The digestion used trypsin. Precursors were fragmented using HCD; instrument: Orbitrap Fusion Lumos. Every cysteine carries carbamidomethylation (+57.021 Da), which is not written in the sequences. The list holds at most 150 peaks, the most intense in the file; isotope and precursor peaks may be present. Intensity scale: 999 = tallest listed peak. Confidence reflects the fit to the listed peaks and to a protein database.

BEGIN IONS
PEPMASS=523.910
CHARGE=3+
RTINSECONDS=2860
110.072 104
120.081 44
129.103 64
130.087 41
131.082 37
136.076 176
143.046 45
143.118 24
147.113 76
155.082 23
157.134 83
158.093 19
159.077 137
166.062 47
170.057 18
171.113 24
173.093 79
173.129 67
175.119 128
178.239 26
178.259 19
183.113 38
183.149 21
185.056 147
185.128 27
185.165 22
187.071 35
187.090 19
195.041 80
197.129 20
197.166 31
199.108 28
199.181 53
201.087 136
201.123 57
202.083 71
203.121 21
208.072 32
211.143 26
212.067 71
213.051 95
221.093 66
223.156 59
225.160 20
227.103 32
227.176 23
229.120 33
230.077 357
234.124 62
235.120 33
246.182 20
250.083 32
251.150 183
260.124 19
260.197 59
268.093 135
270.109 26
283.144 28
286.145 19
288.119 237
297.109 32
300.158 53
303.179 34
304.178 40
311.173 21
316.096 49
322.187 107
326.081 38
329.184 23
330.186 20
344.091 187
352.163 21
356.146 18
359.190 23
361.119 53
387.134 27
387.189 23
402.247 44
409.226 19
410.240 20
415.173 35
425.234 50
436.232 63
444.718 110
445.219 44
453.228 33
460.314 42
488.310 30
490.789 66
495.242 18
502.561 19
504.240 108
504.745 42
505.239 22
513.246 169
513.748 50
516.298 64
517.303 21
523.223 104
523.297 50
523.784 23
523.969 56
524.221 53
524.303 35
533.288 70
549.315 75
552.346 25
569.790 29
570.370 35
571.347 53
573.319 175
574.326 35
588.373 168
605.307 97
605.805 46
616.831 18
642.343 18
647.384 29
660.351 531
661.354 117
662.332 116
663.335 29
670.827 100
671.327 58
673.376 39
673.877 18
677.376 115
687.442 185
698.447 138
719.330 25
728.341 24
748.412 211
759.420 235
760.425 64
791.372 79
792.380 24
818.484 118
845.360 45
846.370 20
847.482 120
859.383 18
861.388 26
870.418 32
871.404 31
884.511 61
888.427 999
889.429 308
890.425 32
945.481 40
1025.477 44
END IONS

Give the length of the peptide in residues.
13 residues long.

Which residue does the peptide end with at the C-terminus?
R, arginine.

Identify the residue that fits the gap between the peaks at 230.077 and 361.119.
The observed gap, 131.042, agrees with the residue mass of methionine (M), 131.040.

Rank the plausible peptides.
DNMALHPEEMVQR
P(correct): 0.99

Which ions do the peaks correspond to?
- 175.119: y1
- 303.179: y2
- 402.247: y3
- 533.288: y4
- 662.332: y5
- 791.372: y6
- 888.427: y7
- 444.718: y7++
- 1025.477: y8
- 513.246: y8++
- 569.790: y9++
- 605.307: y10++
- 670.827: y11++
- 230.077: b2
- 361.119: b3
- 158.093: y1-NH3
- 387.189: y6-H2O++
- 870.418: y7-H2O
- 871.404: y7-NH3
- 504.240: y8-H2O++
- 719.330: y12-NH3++
- 212.067: b2-H2O
- 213.051: b2-NH3
- 344.091: b3-NH3
- 202.083: a2
- 322.187: int ALH
- 356.146: int PEE
- 453.228: int MALH
- 110.072: imm. H
- 445.219: y7++ iso1
- 504.745: y8-H2O++ iso1
- 513.748: y8++ iso1
- 605.805: y10++ iso1
- 663.335: y5 iso1
- 671.327: y11++ iso1
- 792.380: y6 iso1
- 889.429: y7 iso1
- 890.425: y7 iso2
Probably co-isolated: DNMVQTVIK (2+), giving y1 147.113, y2 260.197, y4 460.314, y5 588.373, y6 687.442, y7 818.484